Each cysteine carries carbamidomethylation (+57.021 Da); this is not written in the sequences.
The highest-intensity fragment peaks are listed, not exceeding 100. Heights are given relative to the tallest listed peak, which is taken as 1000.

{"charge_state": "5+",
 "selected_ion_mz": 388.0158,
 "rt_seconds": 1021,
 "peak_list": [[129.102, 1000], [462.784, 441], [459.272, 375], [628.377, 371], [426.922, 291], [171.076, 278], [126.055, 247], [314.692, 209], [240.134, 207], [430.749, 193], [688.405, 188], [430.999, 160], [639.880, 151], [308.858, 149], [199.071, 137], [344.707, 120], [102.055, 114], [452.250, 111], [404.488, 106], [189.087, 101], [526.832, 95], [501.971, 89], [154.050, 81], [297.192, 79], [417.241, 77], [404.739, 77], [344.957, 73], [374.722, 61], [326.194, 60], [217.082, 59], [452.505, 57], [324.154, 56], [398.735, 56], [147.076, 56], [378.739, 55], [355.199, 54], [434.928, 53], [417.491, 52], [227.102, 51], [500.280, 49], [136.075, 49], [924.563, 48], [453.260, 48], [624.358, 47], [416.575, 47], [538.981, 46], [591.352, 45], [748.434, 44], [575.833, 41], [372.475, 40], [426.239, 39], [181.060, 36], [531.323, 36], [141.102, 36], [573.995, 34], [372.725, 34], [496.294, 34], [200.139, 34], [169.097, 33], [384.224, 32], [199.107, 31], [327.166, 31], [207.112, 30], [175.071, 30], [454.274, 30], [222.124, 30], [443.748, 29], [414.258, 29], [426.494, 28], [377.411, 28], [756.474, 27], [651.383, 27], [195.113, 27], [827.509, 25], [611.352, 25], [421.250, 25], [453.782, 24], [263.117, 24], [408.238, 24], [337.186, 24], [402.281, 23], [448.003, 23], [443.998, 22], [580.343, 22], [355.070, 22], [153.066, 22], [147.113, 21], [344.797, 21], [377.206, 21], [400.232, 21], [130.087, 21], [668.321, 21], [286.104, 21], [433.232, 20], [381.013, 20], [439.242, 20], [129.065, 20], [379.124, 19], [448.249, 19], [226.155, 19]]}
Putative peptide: ESSEKPPEKPAKPERVK [99%]
PTMs: none
Chemical formula: C84H142N24O28
Calculated mass: 1935.0425 Da
Mass error: +0.0 ppm
Explained intensity: 61%
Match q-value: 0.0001
Protein's organism: Homo sapiens
Measured neutral mass: 1935.043 Da
Peaks accounted for:
y1: 147.113
y3: 402.281
y4: 531.323
y5: 628.377
y5++: 314.692
y6: 756.474
y6++: 378.739
y7: 827.509
y7++: 414.258
y8: 924.563
y8++: 462.784
y8+++: 308.858
y9++: 526.832
y10++: 591.352
y11++: 639.880
y11+++: 426.922
y12++: 688.405
y12+++: 459.272
y13+++: 501.971
y15+++: 573.995
b2: 217.082
y1-H2O: 129.102
y1-NH3: 130.087
y5-NH3: 611.352
y8-H2O++: 453.782
y8-NH3++: 454.274
b2-H2O: 199.071
b3-H2O: 286.104
a1: 102.055
a2: 189.087
PA-CO internal: 141.102
SS-CO internal: 147.076
PA internal: 169.097
SS internal: 175.071
PP internal: 195.113
PE-CO internal: 199.107
AK internal: 200.139
KP internal: 226.155
PE internal: 227.102
KPA internal: 297.192
PPE internal: 324.154
EKP-H2O internal: 337.186
EKP internal: 355.199
EKPP internal: 452.250
PEKPAK internal: 651.383

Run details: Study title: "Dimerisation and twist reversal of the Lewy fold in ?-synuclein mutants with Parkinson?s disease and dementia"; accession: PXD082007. This sample is of Homo sapiens origin. Experimental condition: material: brain; extract: sarkosyl-insoluble fraction; method: label-free LC-MS/MS, Q Exactive Plus. Peptides were generated by digestion with trypsin. Fragmentation | HCD.